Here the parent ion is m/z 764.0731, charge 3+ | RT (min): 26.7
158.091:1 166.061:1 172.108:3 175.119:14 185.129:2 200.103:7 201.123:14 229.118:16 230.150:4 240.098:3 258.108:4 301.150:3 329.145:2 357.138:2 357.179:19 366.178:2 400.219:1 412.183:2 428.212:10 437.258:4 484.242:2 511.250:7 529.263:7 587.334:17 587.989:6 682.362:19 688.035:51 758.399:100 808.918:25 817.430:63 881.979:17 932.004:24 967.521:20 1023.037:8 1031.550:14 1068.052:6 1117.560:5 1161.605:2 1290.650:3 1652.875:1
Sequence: VEQATKPSFESGRRGPPPPPR (90%)
PTMs: none
Chemical formula: C100H160N32O30
Calculated mass: 2289.1978 Da
Precursor mass error: -0.1 ppm
Intensity explained: 87%
Bonds covered: 8 of 20
Neutral mass: 2289.197 Da
Order not fixed by the main ion series: V1-E2, P7-E10, S11-R13, R14-P20
Peak labels:
175.119  y1
437.258  y8 2+
587.334  y11 2+
817.430  y15 2+
932.004  y17 2+
967.521  y18 2+
1031.550  y19 2+
688.035  y19 3+
229.118  b2
357.179  b3
428.212  b4
529.263  b5
1117.560  b10
158.091  y1-NH3
808.918  y15-NH3 2+
1023.037  y19-NH3 2+
511.250  b5-H2O
201.123  a2
400.219  a4
758.399  p-NH3 3+
172.108  int QA-CO
200.103  int QA
230.150  int TK
240.098  int EQ-H2O
258.108  int EQ
301.150  int QAT
329.145  int EQA

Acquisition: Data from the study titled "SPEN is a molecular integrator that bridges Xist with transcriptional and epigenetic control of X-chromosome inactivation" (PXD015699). The sample originates from Mus musculus. The sample: material: nuclear extract; extract: GFP-trap immunoprecipitate. Proteolytic enzyme: trypsin. Fragmentation by HCD; spectra measured on Q Exactive HF-X.